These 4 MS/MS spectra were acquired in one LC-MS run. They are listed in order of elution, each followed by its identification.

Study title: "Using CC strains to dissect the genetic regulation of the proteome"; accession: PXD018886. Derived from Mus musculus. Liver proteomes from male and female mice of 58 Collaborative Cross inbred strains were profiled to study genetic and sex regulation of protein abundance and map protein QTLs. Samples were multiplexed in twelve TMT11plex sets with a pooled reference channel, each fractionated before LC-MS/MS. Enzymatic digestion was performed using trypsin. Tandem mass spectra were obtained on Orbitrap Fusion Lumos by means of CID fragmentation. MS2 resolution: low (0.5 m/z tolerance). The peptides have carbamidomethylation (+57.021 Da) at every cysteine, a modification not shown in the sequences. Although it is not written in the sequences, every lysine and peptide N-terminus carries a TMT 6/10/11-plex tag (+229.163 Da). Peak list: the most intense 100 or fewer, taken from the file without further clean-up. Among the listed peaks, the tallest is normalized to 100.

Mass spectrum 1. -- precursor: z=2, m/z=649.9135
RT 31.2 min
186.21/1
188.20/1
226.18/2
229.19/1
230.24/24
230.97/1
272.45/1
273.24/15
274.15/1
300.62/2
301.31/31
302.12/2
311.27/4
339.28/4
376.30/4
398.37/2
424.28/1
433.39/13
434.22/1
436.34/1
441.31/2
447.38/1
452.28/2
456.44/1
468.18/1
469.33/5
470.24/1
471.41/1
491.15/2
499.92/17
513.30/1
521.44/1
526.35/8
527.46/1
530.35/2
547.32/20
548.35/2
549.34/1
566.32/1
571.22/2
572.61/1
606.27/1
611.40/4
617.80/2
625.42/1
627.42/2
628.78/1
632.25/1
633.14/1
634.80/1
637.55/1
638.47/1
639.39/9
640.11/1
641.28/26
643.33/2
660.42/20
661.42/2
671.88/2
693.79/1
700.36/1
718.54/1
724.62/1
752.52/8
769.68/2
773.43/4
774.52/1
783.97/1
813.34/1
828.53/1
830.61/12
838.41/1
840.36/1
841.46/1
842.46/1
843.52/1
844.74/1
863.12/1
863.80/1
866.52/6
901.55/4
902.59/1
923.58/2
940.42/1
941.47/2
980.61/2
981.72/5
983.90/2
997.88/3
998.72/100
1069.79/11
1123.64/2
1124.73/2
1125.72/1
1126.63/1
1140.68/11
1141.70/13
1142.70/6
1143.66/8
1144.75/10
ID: APAGILNGK
Confidence in the match: 99%
Identified fragments:
273.24,a(1)
301.31,b(1)
376.30,y(1)
433.39,y(2)
434.22,y(2) M+1
441.31,a(3)
469.33,b(3)
470.24,b(3) M+1
499.92,y(8)²⁺
526.35,b(4)
527.46,b(4) M+1
530.35,y(3)-NH3
547.32,y(3)
548.35,y(3) M+1
611.40,a(5)
639.39,b(5)
641.28,prec-H2O²⁺
660.42,y(4)
661.42,y(4) M+1
752.52,b(6)
773.43,y(5)
774.52,y(5) M+1
830.61,y(6)
866.52,b(7)
901.55,y(7)
902.59,y(7) M+1
981.72,y(8)-NH3
998.72,y(8)

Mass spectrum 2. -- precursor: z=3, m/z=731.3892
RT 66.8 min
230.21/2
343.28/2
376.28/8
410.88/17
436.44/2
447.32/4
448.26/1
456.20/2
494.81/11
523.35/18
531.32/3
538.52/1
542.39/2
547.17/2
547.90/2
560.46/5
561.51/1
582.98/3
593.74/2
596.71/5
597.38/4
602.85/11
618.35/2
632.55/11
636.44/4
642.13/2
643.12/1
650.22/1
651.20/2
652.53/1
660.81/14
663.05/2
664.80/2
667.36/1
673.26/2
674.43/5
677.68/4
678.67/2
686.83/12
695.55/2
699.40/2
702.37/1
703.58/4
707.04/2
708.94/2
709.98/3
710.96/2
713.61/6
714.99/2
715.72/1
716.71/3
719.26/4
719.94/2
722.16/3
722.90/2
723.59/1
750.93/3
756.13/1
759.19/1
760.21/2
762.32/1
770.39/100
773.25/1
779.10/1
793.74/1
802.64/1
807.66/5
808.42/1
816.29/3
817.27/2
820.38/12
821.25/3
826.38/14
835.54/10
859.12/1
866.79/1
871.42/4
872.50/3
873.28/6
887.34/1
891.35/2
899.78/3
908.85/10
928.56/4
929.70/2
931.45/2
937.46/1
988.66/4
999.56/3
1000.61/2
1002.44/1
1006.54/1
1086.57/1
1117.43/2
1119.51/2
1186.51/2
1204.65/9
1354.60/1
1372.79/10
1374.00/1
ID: QLASEEDDSPAPSLFK
Confidence in the match: 99%
Identified fragments:
376.28,y(1)
410.88,y(5)²⁺
494.81,y(7)²⁺
523.35,y(2)
602.85,b(9)²⁺
618.35,y(3)-H2O
636.44,y(3)
686.83,b(11)²⁺
820.38,y(5)
821.25,y(5) M+1
826.38,y(13)²⁺ or b(14)-H2O²⁺
835.54,b(14)²⁺
908.85,b(15)²⁺ or y(15)-H2O²⁺
988.66,y(7)
1204.65,b(9)
1372.79,b(11)

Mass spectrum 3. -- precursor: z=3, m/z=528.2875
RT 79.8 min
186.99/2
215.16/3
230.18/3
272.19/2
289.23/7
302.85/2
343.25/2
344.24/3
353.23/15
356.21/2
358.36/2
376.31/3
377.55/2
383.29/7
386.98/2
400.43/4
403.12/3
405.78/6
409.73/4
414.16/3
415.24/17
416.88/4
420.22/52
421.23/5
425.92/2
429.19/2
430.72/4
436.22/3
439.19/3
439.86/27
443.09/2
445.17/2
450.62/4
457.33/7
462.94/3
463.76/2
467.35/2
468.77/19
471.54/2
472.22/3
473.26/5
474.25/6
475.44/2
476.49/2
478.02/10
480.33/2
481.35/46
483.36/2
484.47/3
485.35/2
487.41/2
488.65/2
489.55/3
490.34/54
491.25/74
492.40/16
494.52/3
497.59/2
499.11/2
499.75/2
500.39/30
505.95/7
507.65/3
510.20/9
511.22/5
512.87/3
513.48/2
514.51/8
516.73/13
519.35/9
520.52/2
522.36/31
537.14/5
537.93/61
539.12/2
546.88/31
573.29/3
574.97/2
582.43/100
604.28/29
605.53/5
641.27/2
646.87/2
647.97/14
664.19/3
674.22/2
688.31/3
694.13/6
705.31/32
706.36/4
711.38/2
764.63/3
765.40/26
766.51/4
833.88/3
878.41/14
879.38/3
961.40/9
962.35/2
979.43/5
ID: FTTDAITLAMNR
Confidence in the match: 99%
Identified fragments:
353.23,y(6)²⁺
403.12,y(3)-NH3
409.73,y(7)²⁺
420.22,y(3)
421.23,y(3) M+1
439.86,b(6)²⁺
481.35,b(7)-H2O²⁺
490.34,b(7)²⁺
491.25,y(4)
492.40,y(4) M+1
522.36,prec-H2O³⁺
537.93,b(8)-H2O²⁺
546.88,b(8)²⁺
582.43,b(9)²⁺
604.28,y(5)
647.97,b(10)²⁺
705.31,y(6)
706.36,y(6) M+1
765.40,b(5)
766.51,b(5) M+1
878.41,b(6)
879.38,b(6) M+1
961.40,b(7)-H2O
962.35,b(7)-H2O M+1
979.43,b(7)

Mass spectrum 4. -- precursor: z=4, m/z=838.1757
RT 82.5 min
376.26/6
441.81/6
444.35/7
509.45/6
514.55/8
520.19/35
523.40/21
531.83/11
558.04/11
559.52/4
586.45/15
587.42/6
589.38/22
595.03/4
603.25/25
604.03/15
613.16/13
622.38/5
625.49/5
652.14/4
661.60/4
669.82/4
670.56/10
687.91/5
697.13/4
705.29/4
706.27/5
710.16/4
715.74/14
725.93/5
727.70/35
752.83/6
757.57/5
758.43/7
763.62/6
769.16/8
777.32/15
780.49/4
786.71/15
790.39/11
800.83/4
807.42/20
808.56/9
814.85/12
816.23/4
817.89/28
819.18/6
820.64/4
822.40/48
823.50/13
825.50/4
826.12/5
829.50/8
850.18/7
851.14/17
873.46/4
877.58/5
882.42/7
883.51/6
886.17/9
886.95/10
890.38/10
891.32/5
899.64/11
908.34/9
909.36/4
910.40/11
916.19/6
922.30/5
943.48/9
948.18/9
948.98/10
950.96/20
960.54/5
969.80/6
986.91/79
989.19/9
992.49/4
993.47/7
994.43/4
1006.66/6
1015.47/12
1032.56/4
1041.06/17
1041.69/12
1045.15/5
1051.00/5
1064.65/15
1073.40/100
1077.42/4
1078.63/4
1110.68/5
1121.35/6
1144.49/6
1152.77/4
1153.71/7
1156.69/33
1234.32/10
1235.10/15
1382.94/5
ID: VDVYTTHCPAGTSVQNM(ox)LHWGQVFK
Confidence in the match: 99%
Identified fragments:
376.26,y(1)
444.35,b(2)
523.40,y(2)
603.25,b(8)²⁺
706.27,b(4)
715.74,b(11)²⁺ or y(17)³⁺
786.71,b(19)³⁺
790.39,y(5)-NH3 or b(5)-NH3
807.42,y(5) or b(5)
814.85,y(19)³⁺
890.38,b(6)-H2O
891.32,b(6)-H2O M+1
908.34,b(6)
909.36,b(6) M+1
910.40,y(13)²⁺ or b(22)³⁺
943.48,b(23)³⁺
960.54,y(14)²⁺
989.19,y(15)²⁺
993.47,y(6)
994.43,y(6) M+1
1073.40,y(17)²⁺
1110.68,b(18)²⁺